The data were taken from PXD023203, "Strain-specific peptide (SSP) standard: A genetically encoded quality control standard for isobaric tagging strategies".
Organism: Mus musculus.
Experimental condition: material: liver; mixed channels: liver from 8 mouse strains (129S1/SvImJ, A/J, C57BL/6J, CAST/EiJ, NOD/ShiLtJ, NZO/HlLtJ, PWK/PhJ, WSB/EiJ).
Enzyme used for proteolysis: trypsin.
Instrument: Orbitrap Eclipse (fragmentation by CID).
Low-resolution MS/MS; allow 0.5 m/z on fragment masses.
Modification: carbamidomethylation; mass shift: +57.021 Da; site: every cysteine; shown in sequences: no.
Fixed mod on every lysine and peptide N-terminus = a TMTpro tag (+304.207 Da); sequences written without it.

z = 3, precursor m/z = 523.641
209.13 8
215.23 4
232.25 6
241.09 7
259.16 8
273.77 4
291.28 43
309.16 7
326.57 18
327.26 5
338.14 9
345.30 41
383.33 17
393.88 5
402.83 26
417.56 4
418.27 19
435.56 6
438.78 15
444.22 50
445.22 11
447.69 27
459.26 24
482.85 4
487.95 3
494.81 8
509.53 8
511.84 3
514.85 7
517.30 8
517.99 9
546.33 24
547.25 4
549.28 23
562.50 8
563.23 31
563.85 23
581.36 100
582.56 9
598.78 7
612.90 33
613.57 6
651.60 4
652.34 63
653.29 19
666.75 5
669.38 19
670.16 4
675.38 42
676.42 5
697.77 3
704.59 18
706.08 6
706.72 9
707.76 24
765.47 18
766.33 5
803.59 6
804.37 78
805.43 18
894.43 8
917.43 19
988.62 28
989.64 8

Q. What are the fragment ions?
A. 232.25 y2 +GR; 345.30 y3 +I; 444.22 y4 +V; 581.36 y5 +H; 291.28 y5++; 652.34 y6 +A; 326.57 y6++; 765.47 y7 +I; 383.33 y7++; 894.43 y8 +E; 447.69 y8++; 418.27 b1 +I; 546.33 b2 +Q; 675.38 b3 +E; 338.14 b3++; 804.37 b4 +E; 402.83 b4++; 917.43 b5 +I; 459.26 b5++; 988.62 b6 +A; 494.81 b6++; 563.23 b7++ +H; 612.90 b8++ +V; 669.38 b9++ +I; 438.78 y8-H2O++; 517.99 p-H2O+++; 445.22 y4 M+1; 547.25 b2 M+1; 653.29 y6 M+1; 676.42 b3 M+1; 766.33 y7 M+1; 805.43 b4 M+1; 989.64 b6 M+1

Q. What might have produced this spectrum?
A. IQEEIAHVIGR
Confidence in the match: 99%

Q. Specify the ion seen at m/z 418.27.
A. Ion b1 is the peak at m/z 418.27: the first residue (I), charge 1+.